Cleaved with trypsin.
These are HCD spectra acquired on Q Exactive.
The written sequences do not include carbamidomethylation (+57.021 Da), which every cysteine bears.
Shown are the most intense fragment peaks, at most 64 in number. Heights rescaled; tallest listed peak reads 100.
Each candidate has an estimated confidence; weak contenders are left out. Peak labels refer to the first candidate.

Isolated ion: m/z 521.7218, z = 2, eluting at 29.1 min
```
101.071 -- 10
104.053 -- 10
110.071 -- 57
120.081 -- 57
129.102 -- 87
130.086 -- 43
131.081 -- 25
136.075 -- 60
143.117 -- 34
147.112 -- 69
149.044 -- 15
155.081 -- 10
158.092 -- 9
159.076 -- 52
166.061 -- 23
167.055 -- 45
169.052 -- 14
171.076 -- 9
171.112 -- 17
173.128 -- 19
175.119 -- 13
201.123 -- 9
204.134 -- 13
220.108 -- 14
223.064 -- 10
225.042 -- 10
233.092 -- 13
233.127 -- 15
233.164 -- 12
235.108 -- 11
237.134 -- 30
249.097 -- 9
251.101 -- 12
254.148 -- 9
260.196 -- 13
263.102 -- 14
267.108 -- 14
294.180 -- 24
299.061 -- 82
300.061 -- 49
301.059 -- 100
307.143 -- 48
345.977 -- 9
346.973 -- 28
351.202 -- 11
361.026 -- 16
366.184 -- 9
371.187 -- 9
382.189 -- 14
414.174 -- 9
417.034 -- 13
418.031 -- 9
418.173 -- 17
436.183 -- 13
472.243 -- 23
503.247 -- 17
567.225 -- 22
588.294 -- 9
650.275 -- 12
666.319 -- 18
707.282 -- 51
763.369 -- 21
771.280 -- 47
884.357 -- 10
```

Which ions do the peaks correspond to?
| m/z | ion |
|---|---|
| 147.112 | y1 |
| 307.143 | y2 |
| 436.183 | y3 |
| 567.225 | y4 |
| 771.280 | y6 |
| 884.357 | y7 |
| 159.076 | b2 |
| 129.102 | y1-H2O |
| 130.086 | y1-NH3 |
| 418.173 | y3-H2O |
| 707.282 | y6-CH4SO |
| 254.148 | b3-H2O |
| 131.081 | a2 |
| 104.053 | immonium M |

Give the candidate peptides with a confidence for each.
1. TGLGM(ox)MECK (0.95)
2. TGLGMM(ox)ECK (0.05)

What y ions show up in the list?
y1, y2, y3, y4, y6 and y7.

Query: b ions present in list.
b2.

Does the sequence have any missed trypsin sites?
Missed cleavages: none.